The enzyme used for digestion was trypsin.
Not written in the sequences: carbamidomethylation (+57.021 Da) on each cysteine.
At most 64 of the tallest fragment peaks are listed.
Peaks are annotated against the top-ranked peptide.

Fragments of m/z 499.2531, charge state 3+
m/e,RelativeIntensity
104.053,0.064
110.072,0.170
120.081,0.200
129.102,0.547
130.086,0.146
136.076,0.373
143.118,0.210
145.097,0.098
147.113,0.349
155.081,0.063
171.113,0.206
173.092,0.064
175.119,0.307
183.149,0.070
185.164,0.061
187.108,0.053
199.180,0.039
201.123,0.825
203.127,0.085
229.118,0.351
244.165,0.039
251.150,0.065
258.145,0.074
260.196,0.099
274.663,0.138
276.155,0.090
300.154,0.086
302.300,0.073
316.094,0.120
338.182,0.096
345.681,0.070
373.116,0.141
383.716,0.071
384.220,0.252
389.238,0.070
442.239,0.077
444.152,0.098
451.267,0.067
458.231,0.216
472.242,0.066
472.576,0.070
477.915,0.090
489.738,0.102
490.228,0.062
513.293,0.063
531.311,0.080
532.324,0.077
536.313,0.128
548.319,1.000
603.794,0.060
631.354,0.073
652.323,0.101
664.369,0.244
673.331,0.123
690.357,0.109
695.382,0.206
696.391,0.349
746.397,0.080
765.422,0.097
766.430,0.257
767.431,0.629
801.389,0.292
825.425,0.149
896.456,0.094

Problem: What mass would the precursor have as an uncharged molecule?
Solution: (m/z − 1.00728) × 3 = 1494.737 Da.

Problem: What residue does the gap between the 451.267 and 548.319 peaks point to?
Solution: Gap of 97.052 observed, consistent with residue mass 97.053 for proline (P).

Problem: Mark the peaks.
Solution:
* 175.119 = y1
* 338.182 = y2
* 451.267 = y3
* 548.319 = y4
* 274.663 = y4 2+
* 673.331 = b7
* 801.389 = b8
* 631.354 = y5-CH4SO
* 477.915 = precursor-CH4SO 3+
* 104.053 = imm(M)
* 120.081 = imm(F)
* 136.076 = imm(Y)

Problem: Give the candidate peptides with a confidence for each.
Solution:
- KPGFEGGQM(ox)PLYR, 0.90

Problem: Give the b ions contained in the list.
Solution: b7 and b8.